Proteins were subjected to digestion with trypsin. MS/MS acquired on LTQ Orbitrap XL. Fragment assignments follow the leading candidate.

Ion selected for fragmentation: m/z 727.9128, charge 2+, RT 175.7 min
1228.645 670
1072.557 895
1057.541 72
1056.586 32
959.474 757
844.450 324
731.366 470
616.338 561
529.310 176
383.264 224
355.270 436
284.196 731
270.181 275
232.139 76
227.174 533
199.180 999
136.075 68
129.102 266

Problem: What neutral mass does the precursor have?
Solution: The m/z less the proton mass (1.00728), all multiplied by 2, is 1453.811 Da.

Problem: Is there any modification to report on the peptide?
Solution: No, there is none to report.

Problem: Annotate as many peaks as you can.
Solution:
m/z 232.139: y2 +GR
m/z 529.310: y5 +PTV
m/z 616.338: y6 +S
m/z 731.366: y7 +D
m/z 844.450: y8 +L
m/z 959.474: y9 +D
m/z 1072.557: y10 +L
m/z 1228.645: y12 +GV
m/z 227.174: b2 +LI
m/z 284.196: b3 +G
m/z 383.264: b4 +V
m/z 199.180: a2
m/z 355.270: a4
m/z 270.181: internal IGV

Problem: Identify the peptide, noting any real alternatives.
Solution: LIGVLDLDSPTVGR (confidence 99%)

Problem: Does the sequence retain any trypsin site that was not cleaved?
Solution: Zero.

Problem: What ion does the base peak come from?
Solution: The identity of the m/z 199.180 peak is a2: the first 2 residues (LI), charge 1+, minus CO.

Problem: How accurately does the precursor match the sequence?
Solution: The deviation from the calculated m/z of 727.9143 is -2.1 ppm.